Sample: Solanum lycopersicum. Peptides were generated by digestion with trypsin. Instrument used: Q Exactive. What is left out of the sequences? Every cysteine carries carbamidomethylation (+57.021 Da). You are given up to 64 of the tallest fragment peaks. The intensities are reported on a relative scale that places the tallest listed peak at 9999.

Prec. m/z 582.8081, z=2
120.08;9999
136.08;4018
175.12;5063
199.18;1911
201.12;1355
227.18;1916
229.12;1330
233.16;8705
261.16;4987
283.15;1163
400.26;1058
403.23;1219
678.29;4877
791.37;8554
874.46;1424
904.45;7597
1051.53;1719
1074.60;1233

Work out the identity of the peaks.
175.12 (y1), 403.23 (y3), 678.29 (y5), 791.37 (y6), 904.45 (y7), 1051.53 (y8), 261.16 (b2), 233.16 (a2), 199.18 (int IL-28), 201.12 (int DL-28), 227.18 (int IL), 229.12 (int DL), 120.08 (F immonium)

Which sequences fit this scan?
IFILCDLDR (confidence 0.99)

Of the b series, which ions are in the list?
b2.

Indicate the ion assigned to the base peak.
m/z 120.08 corresponds to F immonium, i.e. the immonium ion of phenylalanine.